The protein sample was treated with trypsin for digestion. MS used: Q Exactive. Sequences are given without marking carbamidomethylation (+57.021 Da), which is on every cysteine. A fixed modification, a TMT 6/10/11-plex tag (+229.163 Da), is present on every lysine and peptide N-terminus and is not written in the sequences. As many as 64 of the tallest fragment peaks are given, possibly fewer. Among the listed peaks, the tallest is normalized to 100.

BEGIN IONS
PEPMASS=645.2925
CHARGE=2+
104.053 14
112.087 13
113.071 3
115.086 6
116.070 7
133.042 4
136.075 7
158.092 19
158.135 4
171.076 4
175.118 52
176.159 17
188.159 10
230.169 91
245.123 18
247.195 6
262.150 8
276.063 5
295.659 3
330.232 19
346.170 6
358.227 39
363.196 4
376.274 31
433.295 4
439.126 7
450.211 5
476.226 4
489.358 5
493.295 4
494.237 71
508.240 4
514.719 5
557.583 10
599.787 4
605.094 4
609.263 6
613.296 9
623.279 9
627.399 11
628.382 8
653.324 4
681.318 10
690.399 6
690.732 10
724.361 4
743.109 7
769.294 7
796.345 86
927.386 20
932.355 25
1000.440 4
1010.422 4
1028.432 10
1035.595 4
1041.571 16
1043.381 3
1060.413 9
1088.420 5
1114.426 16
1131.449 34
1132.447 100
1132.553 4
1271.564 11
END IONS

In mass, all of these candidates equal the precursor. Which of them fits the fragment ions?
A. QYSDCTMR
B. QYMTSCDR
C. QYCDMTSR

Choice C, QYCDMTSR. Tally of matched b and y ions: 4 for A, 5 for B and 12 for C.

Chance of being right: 99%
Peaks accounted for:
104.053: imm. M
112.087: imm. R-NH3
133.042: imm. C(cam)
136.075: imm. Y
158.092: y1-NH3+
175.118: y1+
230.169: cleaved tag
245.123: y2-NH3+
262.150: y2+
276.063: internal-CD
330.232: a1+
346.170: y3-NH3+
358.227: b1+
363.196: y3+
439.126: internal-YCD
476.226: y4-H2O+
493.295: a2+
494.237: y4+
609.263: y5+
653.324: a3+
681.318: b3+
769.294: y6+
796.345: b4+
927.386: b5+
932.355: y7+
1000.440: a6+
1010.422: b6-H2O+
1028.432: b6+